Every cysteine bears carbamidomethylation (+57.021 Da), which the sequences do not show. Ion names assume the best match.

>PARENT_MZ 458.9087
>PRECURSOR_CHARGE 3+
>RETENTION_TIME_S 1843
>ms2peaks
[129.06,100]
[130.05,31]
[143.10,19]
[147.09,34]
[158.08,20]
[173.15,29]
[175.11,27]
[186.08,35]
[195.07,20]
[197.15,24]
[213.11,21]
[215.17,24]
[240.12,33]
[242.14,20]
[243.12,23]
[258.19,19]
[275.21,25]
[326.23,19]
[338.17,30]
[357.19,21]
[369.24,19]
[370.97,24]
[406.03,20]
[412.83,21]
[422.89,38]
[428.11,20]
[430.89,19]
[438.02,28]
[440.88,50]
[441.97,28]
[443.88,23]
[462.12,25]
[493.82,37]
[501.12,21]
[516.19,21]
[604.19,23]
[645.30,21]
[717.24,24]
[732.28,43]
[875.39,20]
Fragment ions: y1-H2O 129.06; y1 147.09; b3++ 186.08; b2-H2O 240.12; b2 or y2-NH3 258.19; y2 275.21; b3 370.97; y8-H2O++ or b8++ 493.82; y4 516.19; y5 645.30; y7 875.39
Interpretation: EQIETEEQIKK
Confidence: confident
Modified residues: none | Formula: C58H99N15O23 | Error: +0.3 ppm | Matched intensity: 34% | Backbone bonds with an ion: 6 of 10 | Protein: Tryptophan-rich protein (PBANKA_0623300, A0A509AJW4) | Observed mass: 1373.704 Da | Stretches of unproven order: E1-I3, T5-E6, Q8-I9

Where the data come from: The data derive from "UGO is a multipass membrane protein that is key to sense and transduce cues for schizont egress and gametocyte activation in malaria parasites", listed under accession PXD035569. Species: Plasmodium berghei ANKA. Conditions of this sample: strain: ANKA; material: purified gametocytes; extract: co-immunoprecipitation, on-bead trypsin digest. enzyme=trypsin. Spectrometer: Orbitrap Fusion Lumos. Fragment tolerance: 0.5 m/z.